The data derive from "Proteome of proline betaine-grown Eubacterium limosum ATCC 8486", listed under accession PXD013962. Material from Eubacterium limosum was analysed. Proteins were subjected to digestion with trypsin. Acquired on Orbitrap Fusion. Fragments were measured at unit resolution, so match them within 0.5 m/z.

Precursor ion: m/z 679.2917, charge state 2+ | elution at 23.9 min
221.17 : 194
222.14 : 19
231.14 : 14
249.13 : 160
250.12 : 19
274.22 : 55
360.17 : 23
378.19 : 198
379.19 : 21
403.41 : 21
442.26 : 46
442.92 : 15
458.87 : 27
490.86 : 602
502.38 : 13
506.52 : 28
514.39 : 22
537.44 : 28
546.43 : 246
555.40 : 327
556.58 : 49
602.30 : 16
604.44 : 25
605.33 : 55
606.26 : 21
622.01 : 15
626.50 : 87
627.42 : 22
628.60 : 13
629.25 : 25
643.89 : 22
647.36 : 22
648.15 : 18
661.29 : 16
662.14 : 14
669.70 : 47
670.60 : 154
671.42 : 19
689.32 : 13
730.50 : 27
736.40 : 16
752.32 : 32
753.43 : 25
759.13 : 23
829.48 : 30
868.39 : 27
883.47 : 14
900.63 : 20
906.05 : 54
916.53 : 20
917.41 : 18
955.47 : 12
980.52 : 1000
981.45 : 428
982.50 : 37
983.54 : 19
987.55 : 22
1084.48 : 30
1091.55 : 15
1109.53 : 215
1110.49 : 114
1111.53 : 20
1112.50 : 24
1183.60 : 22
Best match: TFEPMM[Oxidation]DSEVR 0.85; alternatively TFEPM[Oxidation]MDSEVR 0.15
Too few site-determining ions to place the modification firmly.
Mods: oxidation on M6
Error: -0.1 ppm
Matched intensity: 80%
Backbone bonds with an ion: 9 of 10
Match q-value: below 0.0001
Source protein: Glycerol kinase (glpK, A0AAC9W3D5)
Measured neutral mass: 1356.569 Da
Fragment matches (first sequence):
y8	980.52
y8^2	490.86
y8 13C	981.45
y9^2	555.40
y9-18^2	546.43
y9	1109.53
b3	378.19
a2	221.17
b2	249.13
precursor-18^2	670.60
y9 13C	1110.49
y5	605.33
y2	274.22
y7^2	442.26
y6	752.32
b9	1084.48
b7	868.39
b3-18	360.17
b10	1183.60
b5	606.26
b3 13C	379.19
y3	403.41